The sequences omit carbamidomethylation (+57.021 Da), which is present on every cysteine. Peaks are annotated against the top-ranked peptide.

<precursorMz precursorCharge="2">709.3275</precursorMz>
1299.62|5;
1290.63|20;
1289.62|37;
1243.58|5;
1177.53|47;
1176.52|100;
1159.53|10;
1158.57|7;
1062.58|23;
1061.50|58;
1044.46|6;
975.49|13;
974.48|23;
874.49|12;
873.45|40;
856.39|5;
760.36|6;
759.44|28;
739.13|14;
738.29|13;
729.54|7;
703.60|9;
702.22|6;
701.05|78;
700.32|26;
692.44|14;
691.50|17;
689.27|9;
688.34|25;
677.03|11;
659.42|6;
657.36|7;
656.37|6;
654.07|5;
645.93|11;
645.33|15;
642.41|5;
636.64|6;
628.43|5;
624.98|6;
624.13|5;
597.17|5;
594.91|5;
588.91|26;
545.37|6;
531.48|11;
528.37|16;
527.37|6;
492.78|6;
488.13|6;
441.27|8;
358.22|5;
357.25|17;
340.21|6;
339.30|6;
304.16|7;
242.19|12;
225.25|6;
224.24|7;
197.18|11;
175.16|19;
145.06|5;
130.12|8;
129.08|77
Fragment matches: 175.16 = y1 +R, 304.16 = y2 +E, 441.27 = y3 +H, 688.34 = y5 +CS, 759.44 = y6 +A, 873.45 = y7 +N, 974.48 = y8 +T, 1061.50 = y9 +S, 531.48 = y9++, 1176.52 = y10 +D, 588.91 = y10++, 1289.62 = y11 +L, 645.33 = y11++, 242.19 = b2 +KL, 357.25 = b3 +D, 545.37 = b5 +ST, 659.42 = b6 +N, 1243.58 = b11, 856.39 = y7-NH3, 1044.46 = y9-NH3, 1158.57 = y10-H2O, 1159.53 = y10-NH3, 224.24 = b2-H2O, 339.30 = b3-H2O, 340.21 = b3-NH3, 527.37 = b5-H2O, 642.41 = b6-NH3, 528.37 = b5-NH3 or y4, 700.32 = precursor-H2O++, 358.22 = b3 isotope, 689.27 = y5 isotope, 760.36 = y6 isotope, 874.49 = y7 isotope, 975.49 = y8 isotope, 1062.58 = y9 isotope, 1177.53 = y10 isotope, 1290.63 = y11 isotope
Candidate sequences:
#1 KLDSTNACSHER | 0.99
Precursor error: -0.8 ppm
Intensity explained: 66%
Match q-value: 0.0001
Order not shown by the fragments: C8-S9

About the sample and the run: This one is from Exaiptasia diaphana. Recorded for this sample: material: host tissue fraction (symbionts removed). Enzyme: trypsin. The instrument in this experiment was Orbitrap Fusion Lumos; ions were fragmented by HCD. Fragment m/z values are accurate only to about 0.5.